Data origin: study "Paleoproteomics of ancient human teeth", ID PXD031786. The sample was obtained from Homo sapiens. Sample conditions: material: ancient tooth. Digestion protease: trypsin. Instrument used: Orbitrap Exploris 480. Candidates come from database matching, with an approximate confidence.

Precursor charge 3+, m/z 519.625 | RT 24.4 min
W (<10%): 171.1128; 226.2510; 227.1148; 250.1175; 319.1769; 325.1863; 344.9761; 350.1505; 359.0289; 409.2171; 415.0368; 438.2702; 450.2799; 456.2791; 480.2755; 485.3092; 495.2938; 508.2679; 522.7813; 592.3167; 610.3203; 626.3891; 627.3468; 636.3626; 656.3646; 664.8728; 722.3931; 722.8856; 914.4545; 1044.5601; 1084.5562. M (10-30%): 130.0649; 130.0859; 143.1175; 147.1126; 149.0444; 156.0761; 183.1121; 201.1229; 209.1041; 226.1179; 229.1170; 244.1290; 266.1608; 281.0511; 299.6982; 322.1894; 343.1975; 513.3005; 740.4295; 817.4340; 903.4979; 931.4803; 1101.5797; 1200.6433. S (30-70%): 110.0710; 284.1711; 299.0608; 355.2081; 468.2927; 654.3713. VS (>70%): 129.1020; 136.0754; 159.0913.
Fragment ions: imm(Y) = 136.0754, imm(W) = 159.0913, y1-H2O = 129.1020, y4 = 468.2927, y2 = 284.1711, y5 = 654.3713, imm(H) = 110.0710, y3 = 355.2081, internal DK = 244.1290, y2-H2O = 266.1608, y9 = 1101.5797, y6 = 817.4340, internal AH = 209.1041, y7 = 931.4803, y1 = 147.1126, b7 = 740.4295, a2 = 201.1229, internal LAH = 322.1894, b5 = 513.3005, b2 = 229.1170, b8 = 903.4979, internal GI-CO = 143.1175, internal DKV = 343.1975, y1-NH3 = 130.0859, y10 = 1200.6433, a5 = 485.3092, y12++ = 722.3931, b6 = 626.3891, b4 = 456.2791, y11++ = 664.8728, b4-H2O = 438.2702, y6++ = 409.2171, y9-NH3 = 1084.5562, y8++ = 522.7813, y11-NH3++ = 656.3646, internal WLAH = 508.2679, y7-NH3 = 914.4545, y4-H2O = 450.2799, b5-H2O = 495.2938, y10-NH3++ = 592.3167, internal GI = 171.1128, internal YW = 350.1505, y8 = 1044.5601, y5-NH3++ = 319.1769
Best match: LDKVGINYWLAHK (99%)
PTMs: none | Molecular formula: C74H113N19O18 | Theoretical neutral mass: 1555.8511 Da | Matched intensity: 81% | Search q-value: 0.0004 | Protein's organism: Bos taurus | Termini: one end was not made by the enzyme | Residues the ladder does not order: none